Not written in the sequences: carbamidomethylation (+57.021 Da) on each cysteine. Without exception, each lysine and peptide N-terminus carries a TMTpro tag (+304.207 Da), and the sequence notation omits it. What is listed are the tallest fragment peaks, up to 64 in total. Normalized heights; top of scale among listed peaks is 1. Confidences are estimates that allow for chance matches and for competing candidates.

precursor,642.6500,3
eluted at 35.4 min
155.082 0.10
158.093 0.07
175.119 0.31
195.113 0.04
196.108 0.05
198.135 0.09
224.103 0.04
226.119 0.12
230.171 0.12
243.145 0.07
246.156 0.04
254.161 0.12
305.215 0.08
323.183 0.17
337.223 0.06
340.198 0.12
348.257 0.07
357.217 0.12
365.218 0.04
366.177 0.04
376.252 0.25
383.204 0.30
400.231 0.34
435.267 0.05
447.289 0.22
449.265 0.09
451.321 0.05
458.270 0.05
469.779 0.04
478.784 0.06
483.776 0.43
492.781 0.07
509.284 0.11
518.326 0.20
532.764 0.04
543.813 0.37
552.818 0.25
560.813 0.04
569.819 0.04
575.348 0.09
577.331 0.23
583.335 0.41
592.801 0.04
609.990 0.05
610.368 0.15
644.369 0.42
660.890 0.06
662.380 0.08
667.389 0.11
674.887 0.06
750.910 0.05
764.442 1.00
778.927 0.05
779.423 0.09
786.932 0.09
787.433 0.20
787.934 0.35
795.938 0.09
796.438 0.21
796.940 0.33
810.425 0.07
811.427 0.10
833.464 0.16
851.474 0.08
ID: AAAGS(ph)PRS(ph)PGPLPGAR [99%]
Theoretical neutral mass: 1924.9246 Da
Mass error: +1.8 ppm
Share of listed intensity explained: 51%
Cleavages seen: 11 of 15
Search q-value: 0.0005
Taxon: Mus musculus
Neutral mass: 1924.928 Da
Residues whose order the peaks leave open: P6-S8, P11-L12, P13-G14
Matched peaks: y8 = 764.442, b5-H3PO4 = 644.369, y11-H3PO4^2 = 543.813, y4 = 400.231, y1 = 175.119, y4-NH3 = 383.204, b1 = 376.252, b2 = 447.289, b3 = 518.326, y9-H3PO4 = 833.464, y6 = 610.368, internal-PGA = 226.119, internal-PR = 254.161, y7 = 667.389, internal-PG = 155.082, b4 = 575.348, b7-H3PO4^2 = 449.265, whole tag = 305.215, y1-NH3 = 158.093, a1 = 348.257, prec-H3PO4^3 = 609.990, y2 = 246.156, b8-H3PO4^2 = 532.764, y11^2 = 592.801, internal-PGPL = 365.218

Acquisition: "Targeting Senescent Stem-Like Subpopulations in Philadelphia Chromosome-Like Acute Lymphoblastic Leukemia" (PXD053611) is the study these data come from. In terms of species, the sample is from Mus musculus. Conditions of this sample: run type: fraction series; material: leukemia cells from xenograft; health: CRLF2-rearranged Ph-like B-cell acute lymphoblastic leukemia; treatment: ruxolitinib in vivo; extract: TiO2 phosphopeptide enrichment; mixed channels: ruxolitinib 0, 3, 7, 28, 56 days in two xenograft models; fraction: 7. The proteins had been digested by trypsin. MS instrument: Q Exactive HF | fragmentation: HCD.